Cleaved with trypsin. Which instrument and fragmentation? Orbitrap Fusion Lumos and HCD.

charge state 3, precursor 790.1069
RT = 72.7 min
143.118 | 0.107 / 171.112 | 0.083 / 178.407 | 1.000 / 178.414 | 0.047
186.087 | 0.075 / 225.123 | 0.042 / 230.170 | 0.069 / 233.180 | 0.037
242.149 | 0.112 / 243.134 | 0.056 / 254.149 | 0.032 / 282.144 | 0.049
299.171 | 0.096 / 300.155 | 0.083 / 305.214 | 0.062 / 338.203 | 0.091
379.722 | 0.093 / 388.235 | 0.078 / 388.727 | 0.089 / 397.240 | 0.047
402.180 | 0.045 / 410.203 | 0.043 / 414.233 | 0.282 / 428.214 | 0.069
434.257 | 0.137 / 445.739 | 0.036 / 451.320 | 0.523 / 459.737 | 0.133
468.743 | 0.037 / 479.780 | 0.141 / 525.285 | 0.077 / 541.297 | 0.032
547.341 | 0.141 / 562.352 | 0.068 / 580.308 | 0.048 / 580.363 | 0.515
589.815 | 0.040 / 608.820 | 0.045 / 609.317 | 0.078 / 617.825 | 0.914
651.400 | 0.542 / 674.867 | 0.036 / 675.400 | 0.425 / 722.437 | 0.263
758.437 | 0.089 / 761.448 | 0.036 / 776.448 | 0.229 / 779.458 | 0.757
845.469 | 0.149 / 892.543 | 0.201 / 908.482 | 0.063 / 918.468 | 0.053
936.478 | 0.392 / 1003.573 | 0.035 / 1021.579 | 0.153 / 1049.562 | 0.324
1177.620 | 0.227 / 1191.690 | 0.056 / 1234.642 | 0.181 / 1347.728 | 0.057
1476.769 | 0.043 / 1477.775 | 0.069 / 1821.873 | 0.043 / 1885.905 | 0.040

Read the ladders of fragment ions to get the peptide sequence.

Precursor neutral mass is 2367.299 Da (m/z 790.1069, charge state 3+).

y series from the C-terminal end, starting value H2O + H+ (19.018):
y1 451.320: +432.302 = K(+304.21)
y2 580.363: +129.043 = E
y3 651.400: +71.037 = A
y4 722.437: +71.037 = A
y5 779.458: +57.021 = G
y6 892.543: +113.085 = L/I
y7 1021.579: +129.036 = E
y9 1191.690: +170.111 = a mass that would fit A + V, or G + L/I
What is left from the last y ion to MH+: 1176.62 = a gap, not read here

The b series is read from the N-terminus and starts from a proton (1.007):
b1 434.257: +433.250 = E with the terminal +304.21
b2 547.341: +113.084 = L/I
b3 675.400: +128.059 = Q
b4 776.448: +101.048 = T
b5 936.478: +160.030 = C(+57.02)
b6 1049.562: +113.084 = L/I
b7 1177.620: +128.058 = Q
b8 1234.642: +57.022 = G
b9 1347.728: +113.086 = L/I
b10 1476.769: +129.041 = E

The assignment is [+304.2071]-ELQTC[+57.0215]LQGLELGAAEK[+304.2071], and calculation gives its mass as 2367.296 Da. The mass differences alone cannot distinguish L from I.

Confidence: firm
Fragment ions: 143.118 (internal GL-CO); 171.112 (internal GL); 186.087 (internal QG); 225.123 (internal LE-H2O); 242.149 (internal LQ); 243.134 (internal LE); 282.144 (internal GLE-H2O); 299.171 (internal LQG); 300.155 (internal GLE); 305.214 (whole tag); 402.180 (internal C[+57.0215]LQ); 428.214 (internal QGLE); 434.257 (b1); 451.320 (y1); 547.341 (b2); 562.352 (y2-H2O); 580.363 (y2); 651.400 (y3); 675.400 (b3); 722.437 (y4); 758.437 (b4-H2O); 761.448 (y5-H2O); 776.448 (b4); 779.458 (y5); 892.543 (y6); 908.482 (a5); 918.468 (b5-H2O); 936.478 (b5); 1003.573 (y7-H2O); 1021.579 (y7); 1049.562 (b6); 1177.620 (b7); 1191.690 (y9); 1234.642 (b8); 1347.728 (b9); 1476.769 (b10); 1477.775 (b10 13C)